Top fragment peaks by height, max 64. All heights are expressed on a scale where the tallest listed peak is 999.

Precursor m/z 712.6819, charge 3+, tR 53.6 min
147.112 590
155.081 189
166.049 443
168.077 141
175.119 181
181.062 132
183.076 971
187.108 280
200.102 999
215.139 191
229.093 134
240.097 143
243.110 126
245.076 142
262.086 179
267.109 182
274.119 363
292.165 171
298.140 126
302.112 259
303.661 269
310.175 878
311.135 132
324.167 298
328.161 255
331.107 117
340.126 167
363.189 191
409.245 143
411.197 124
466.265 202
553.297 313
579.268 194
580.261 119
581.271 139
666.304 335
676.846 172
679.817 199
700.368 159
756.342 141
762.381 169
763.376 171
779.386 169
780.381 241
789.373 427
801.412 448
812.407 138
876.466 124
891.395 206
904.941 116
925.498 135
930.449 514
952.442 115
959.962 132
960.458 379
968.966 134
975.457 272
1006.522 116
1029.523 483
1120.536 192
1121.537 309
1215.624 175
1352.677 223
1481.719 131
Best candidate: AQQNNVEHK(cm)VETFSGVYK [leaning, 75%]; none of these [doubtful, 25%]
Neutral mass: 2135.024 Da
Labelled peaks:
147.112 590 y(1)
155.081 189 unassigned
166.049 443 unassigned
168.077 141 unassigned
175.119 181 unassigned
181.062 132 unassigned
183.076 971 b(2)-NH3
187.108 280 unassigned
200.102 999 b(2)
215.139 191 unassigned
229.093 134 internal NN
240.097 143 unassigned
243.110 126 internal QN
245.076 142 unassigned
262.086 179 unassigned
267.109 182 internal EH
274.119 363 unassigned
292.165 171 y(2)-H2O
298.140 126 unassigned
302.112 259 unassigned
303.661 269 unassigned
310.175 878 y(2)
311.135 132 b(3)-NH3
324.167 298 internal HK(cm)
328.161 255 b(3)
331.107 117 unassigned
340.126 167 unassigned
363.189 191 unassigned
409.245 143 y(3)
411.197 124 unassigned
466.265 202 y(4)
553.297 313 y(5)
579.268 194 unassigned
580.261 119 unassigned
581.271 139 unassigned
666.304 335 unassigned
676.846 172 y(11)^2+
679.817 199 unassigned
700.368 159 y(6)
756.342 141 unassigned
762.381 169 unassigned
763.376 171 unassigned
779.386 169 unassigned
780.381 241 unassigned
789.373 427 unassigned
801.412 448 y(7)
812.407 138 unassigned
876.466 124 unassigned
891.395 206 unassigned
904.941 116 y(15)^2+
925.498 135 unassigned
930.449 514 y(8)
952.442 115 unassigned
959.962 132 y(16)-H2O^2+
960.458 379 y(16)-NH3^2+
968.966 134 y(16)^2+
975.457 272 unassigned
1006.522 116 unassigned
1029.523 483 y(9)
1120.536 192 unassigned
1121.537 309 unassigned
1215.624 175 y(10)
1352.677 223 y(11)
1481.719 131 y(12)

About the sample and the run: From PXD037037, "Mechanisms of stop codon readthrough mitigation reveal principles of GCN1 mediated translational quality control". The study covers Caenorhabditis elegans and Homo sapiens. Enzyme used for proteolysis: trypsin. Instrument and fragmentation method: Q Exactive HF, HCD.